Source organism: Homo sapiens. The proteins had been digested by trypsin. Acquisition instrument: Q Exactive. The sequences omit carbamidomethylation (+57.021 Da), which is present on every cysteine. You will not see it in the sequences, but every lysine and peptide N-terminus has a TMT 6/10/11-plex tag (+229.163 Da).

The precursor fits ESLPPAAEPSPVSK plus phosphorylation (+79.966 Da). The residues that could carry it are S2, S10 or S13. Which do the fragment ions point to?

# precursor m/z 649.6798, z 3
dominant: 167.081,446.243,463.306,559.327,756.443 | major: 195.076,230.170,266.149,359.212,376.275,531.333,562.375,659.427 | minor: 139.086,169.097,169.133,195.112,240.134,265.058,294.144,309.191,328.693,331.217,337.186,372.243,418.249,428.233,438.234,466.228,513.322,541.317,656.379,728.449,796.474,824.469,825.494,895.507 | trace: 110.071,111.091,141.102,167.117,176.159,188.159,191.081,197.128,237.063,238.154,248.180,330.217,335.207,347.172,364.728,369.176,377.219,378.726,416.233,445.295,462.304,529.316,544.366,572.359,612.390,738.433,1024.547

The modification sits at S10, so the peptide is ESLPPAAEPS(+79.97)PVSK. Fits S10, not S13: y2 at 463.306, y3 at 562.375 and y4 at 659.427. b2 at 446.243, b3 at 559.327 and b6 at 824.469 will fit S10 but will not fit S2.

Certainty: 0.99
Peak annotations:
m/z 141.10: internal PA-CO
m/z 167.12: internal PP-CO
m/z 169.10: internal PA
m/z 169.13: internal PV-CO
m/z 195.11: internal PP
m/z 197.13: internal PV
m/z 230.17: whole tag
m/z 237.06: internal PS(+79.97)-CO
m/z 240.13: internal PAA
m/z 265.06: internal PS(+79.97)
m/z 266.15: internal PPA
m/z 330.22: y4++
m/z 331.22: a1
m/z 337.19: internal PPAA
m/z 359.21: b1
m/z 364.73: y5-H3PO4++
m/z 369.18: internal PAAE
m/z 376.28: y1
m/z 418.25: a2
m/z 428.23: b2-H2O
m/z 445.30: y2-H2O
m/z 446.24: b2
m/z 463.31: y2
m/z 466.23: internal PPAAE
m/z 531.33: a3
m/z 541.32: b3-H2O
m/z 544.37: y3-H2O
m/z 559.33: b3
m/z 562.38: y3
m/z 656.38: b4
m/z 659.43: y4
m/z 728.45: y5-H3PO4
m/z 796.47: a6
m/z 824.47: b6
m/z 825.49: y6-H3PO4
m/z 895.51: b7
m/z 1024.55: b8